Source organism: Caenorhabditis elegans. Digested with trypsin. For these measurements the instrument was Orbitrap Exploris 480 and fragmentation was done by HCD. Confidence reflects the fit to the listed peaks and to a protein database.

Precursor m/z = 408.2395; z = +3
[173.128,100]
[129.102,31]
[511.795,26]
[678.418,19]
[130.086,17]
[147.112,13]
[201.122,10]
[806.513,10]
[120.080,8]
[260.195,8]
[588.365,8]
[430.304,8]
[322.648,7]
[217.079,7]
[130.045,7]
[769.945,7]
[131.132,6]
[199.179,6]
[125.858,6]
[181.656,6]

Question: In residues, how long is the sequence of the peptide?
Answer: 11 residues long.

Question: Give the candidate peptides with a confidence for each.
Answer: SLTDKFTGLLK
Posterior probability: 99%
Close rivals: none close

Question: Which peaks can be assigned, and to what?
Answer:
m/z 120.080: imm. F
m/z 129.102: y1-H2O
m/z 130.086: y1-NH3
m/z 147.112: y1
m/z 173.128: a2
m/z 201.122: b2
m/z 217.079: internal TD
m/z 260.195: y2
m/z 430.304: y4
m/z 511.795: y9²⁺
m/z 678.418: y6
m/z 806.513: y7